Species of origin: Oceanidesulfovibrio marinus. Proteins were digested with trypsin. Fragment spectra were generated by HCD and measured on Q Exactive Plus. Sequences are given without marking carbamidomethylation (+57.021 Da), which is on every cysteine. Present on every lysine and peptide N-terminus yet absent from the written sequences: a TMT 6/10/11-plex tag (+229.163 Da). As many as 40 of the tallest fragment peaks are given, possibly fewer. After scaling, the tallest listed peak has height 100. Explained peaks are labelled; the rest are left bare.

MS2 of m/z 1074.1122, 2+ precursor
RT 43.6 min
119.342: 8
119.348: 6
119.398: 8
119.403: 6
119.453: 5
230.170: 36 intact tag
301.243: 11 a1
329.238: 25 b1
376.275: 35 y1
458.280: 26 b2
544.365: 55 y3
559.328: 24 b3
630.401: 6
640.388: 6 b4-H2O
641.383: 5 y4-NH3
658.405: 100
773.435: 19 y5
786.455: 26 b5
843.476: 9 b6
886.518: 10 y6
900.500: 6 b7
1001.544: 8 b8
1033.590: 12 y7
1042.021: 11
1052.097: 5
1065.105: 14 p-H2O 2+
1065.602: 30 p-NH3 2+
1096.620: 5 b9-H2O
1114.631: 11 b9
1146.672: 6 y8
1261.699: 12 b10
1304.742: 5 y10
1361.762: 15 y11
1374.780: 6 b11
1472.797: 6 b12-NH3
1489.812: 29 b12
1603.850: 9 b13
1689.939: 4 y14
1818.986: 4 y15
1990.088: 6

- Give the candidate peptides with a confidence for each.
  1) VETVQGGTLFIDNPAK - 99%

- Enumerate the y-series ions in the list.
  y1, y3, y5, y6, y7, y8, y10, y11, y14 and y15.

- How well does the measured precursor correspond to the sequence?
  The theoretical m/z is 1074.1093, which gives an error of +2.7 ppm.

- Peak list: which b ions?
  b1, b2, b3, b5, b6, b7, b8, b9, b10, b11, b12 and b13.

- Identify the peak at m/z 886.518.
  m/z 886.518 is identified as y6, representing the last 6 residues (IDNPAK), charge 1+.